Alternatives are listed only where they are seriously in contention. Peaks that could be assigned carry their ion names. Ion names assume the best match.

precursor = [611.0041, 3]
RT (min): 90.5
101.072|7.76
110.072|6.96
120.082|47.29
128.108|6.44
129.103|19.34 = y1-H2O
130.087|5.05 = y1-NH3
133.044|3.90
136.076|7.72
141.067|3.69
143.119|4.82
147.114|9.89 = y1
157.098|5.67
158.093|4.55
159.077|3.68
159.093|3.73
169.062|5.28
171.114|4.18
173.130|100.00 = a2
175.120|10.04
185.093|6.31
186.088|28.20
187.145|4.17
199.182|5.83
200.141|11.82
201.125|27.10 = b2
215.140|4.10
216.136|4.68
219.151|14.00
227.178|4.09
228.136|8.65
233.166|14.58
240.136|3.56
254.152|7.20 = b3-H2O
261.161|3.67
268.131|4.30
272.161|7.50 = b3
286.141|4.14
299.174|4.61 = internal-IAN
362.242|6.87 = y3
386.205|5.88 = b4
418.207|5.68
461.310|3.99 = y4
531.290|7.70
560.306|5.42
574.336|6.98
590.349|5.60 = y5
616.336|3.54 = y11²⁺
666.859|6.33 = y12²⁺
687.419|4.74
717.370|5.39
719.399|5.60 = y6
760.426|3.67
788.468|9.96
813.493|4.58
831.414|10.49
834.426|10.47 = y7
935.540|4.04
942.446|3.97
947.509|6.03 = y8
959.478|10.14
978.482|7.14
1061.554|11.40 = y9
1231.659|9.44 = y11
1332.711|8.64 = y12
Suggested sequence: SIANITGLNLDEEVSKK - 99%
Intensity explained: 44%
Bonds covered: 13 of 16
Protein match: MICOS complex subunit (CAALFM_C105490CA, Q5A2C6)
Residues: 232-248
Species: Candida albicans
Order not fixed by the main ion series: S1-I2, G7-L8, S15-K16

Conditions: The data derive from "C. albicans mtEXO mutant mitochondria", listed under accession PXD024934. Organism of origin: Candida albicans. The sample: material: isolated mitochondria; extract: FASP trypsin digest. The proteins were cleaved with trypsin. How were the spectra acquired? On LTQ Orbitrap Elite, using HCD.